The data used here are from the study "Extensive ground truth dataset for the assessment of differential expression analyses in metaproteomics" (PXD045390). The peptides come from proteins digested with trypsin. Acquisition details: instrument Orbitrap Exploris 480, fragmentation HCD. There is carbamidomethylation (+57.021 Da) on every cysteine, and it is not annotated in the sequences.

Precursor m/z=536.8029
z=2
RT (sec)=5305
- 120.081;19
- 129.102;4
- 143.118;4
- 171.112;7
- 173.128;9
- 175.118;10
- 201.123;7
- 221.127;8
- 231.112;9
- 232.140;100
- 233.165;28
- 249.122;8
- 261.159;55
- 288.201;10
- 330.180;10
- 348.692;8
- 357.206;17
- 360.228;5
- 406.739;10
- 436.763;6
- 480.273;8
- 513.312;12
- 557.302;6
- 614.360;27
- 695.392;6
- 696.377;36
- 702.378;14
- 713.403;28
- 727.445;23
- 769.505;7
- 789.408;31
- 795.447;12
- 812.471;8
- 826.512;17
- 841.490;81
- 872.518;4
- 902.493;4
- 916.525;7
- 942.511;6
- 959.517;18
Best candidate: LGLSGELDLR, probability 98%
Mods: none; Monoisotopic mass: 1071.5924 Da; Bonds covered: 6 of 9; Protein: Ribose-5-phosphate isomerase A (rpiA, Q1MFT6); Protein's organism: Rhizobium johnstonii; Observed mass: 1071.591 Da; Stretches of unproven order: G5-D8
Peak labels:
- 143.118: a2
- 171.112: b2
- 175.118: y1
- 288.201: y2
- 702.378: y6
- 789.408: y7
- 902.493: y8
- 959.517: y9